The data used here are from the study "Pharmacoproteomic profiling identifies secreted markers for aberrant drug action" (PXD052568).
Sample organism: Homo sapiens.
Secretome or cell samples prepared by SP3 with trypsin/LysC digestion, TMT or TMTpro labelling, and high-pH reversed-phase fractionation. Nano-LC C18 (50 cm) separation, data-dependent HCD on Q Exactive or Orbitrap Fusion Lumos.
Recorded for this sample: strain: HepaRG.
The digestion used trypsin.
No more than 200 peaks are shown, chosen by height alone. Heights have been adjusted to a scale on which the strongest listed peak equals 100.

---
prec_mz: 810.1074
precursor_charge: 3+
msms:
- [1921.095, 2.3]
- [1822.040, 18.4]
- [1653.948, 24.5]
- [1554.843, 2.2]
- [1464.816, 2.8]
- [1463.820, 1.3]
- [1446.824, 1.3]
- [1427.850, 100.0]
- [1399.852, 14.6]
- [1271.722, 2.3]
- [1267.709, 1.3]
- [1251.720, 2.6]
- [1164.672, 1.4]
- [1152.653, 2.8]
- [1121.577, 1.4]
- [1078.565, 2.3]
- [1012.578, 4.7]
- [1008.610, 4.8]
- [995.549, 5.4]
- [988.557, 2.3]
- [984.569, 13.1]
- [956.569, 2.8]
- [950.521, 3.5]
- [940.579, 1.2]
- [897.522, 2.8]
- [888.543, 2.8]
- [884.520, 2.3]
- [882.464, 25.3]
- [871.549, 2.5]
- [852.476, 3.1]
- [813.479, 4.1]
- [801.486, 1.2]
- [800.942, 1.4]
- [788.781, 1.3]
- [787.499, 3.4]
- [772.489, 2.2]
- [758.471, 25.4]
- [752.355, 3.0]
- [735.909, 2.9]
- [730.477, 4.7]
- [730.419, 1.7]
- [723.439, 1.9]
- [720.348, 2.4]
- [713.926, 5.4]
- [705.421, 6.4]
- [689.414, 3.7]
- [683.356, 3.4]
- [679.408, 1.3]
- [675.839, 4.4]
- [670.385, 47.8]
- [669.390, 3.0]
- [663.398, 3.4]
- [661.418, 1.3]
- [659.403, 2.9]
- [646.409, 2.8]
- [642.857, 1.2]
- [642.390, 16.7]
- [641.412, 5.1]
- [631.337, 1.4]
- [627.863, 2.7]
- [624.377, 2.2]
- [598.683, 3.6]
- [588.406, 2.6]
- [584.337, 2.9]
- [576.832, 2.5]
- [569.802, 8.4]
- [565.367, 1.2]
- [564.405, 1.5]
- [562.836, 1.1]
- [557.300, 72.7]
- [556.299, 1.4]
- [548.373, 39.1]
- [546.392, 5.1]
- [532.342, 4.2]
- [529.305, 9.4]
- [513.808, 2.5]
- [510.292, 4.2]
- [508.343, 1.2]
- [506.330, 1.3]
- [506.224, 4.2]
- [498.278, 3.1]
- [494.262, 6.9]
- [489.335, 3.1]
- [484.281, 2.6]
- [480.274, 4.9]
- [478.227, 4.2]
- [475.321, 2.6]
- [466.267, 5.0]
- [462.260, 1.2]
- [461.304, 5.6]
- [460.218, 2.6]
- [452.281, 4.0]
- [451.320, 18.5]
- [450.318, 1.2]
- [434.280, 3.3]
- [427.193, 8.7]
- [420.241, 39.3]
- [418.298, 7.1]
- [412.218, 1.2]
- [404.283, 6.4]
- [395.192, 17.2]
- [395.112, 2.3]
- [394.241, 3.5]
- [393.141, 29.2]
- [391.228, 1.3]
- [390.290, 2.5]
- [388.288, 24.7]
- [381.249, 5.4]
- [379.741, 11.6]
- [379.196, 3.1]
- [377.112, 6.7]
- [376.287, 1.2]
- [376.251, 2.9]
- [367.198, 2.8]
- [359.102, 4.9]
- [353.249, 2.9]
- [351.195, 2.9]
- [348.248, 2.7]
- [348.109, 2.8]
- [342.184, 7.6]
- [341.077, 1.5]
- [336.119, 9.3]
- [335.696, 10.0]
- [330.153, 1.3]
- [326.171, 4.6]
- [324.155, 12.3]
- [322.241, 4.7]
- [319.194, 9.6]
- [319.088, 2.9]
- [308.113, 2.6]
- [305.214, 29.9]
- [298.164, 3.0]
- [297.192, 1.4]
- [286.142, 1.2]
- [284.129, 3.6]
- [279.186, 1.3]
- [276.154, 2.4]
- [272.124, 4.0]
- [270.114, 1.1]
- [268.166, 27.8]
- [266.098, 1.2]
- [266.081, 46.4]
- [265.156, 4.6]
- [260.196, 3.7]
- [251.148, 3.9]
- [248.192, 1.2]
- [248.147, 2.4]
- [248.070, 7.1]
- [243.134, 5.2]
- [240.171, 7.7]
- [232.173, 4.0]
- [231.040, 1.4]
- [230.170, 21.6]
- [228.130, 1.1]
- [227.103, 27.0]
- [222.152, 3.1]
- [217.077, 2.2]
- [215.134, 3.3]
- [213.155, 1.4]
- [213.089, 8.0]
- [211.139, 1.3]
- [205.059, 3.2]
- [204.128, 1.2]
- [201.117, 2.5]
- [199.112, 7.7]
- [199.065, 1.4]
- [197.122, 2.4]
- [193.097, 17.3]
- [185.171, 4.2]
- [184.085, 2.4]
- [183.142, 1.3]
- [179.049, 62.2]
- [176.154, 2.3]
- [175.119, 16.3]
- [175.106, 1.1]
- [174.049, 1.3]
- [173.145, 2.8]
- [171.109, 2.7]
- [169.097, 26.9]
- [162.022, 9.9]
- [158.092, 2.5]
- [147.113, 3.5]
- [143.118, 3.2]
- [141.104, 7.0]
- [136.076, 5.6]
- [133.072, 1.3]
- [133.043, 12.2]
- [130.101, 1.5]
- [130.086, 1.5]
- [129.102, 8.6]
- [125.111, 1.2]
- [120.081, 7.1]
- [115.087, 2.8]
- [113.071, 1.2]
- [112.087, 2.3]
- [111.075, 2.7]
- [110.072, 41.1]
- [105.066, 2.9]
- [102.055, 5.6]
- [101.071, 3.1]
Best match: (tmtpro)-DHLPDLK(tmtpro)PEPAVIESC(cam)
ID confidence: 0.99
Modifications: a TMTpro tag on the N-terminus, a TMTpro tag on K7 and carbamidomethylation on C16
Elemental formula: C95[13C]14H176N22[15N]4O33S
Theoretical neutral mass: 2427.2965 Da
Explained intensity: 56%
Backbone bonds with an ion: 11 of 15
From protein: Peroxisomal sarcosine oxidase (PIPOX, Q9P0Z9)
Residues: 304-319
Organism: Homo sapiens
Observed mass: 2427.300 Da
Cleavage: one end was not made by the enzyme
What each peak is:
| m/z | ion |
|---|---|
| 102.055 | E immonium |
| 110.072 | H immonium |
| 111.075 | H immonium M+1 |
| 133.043 | C(cam) immonium |
| 141.104 | int. PA-CO |
| 169.097 | int. PA |
| 179.049 | y1+ |
| 213.089 | int. PD |
| 227.103 | int. PE |
| 243.134 | int. IE |
| 248.070 | y2-H2O+ |
| 251.148 | int. HL |
| 266.081 | y2+ |
| 268.166 | int. PAV |
| 305.214 | intact tag |
| 324.155 | int. PEP |
| 326.171 | int. LPD |
| 335.696 | b3++ |
| 377.112 | y3-H2O+ |
| 381.249 | int. PAVI |
| 395.192 | int. PEPA |
| 420.241 | b1+ |
| 494.262 | int. PEPAV |
| 498.278 | b6++ |
| 510.292 | int. PAVIE |
| 529.305 | a2+ |
| 546.392 | int. LK(tmtpro) |
| 557.300 | b2+ |
| 642.390 | a3+ |
| 659.403 | int. K(tmtpro)PE |
| 661.418 | int. DLK(tmtpro) |
| 670.385 | b3+ |
| 705.421 | b7-H2O++ |
| 758.471 | int. PDLK(tmtpro) |
| 772.489 | int. LK(tmtpro)PE |
| 882.464 | b5+ |
| 984.569 | int. PDLK(tmtpro)PE |
| 995.549 | b6+ |
| 1399.852 | a7+ |
| 1427.850 | b7+ |
| 1653.948 | b9+ |
| 1822.040 | b11+ |
| 1921.095 | b12+ |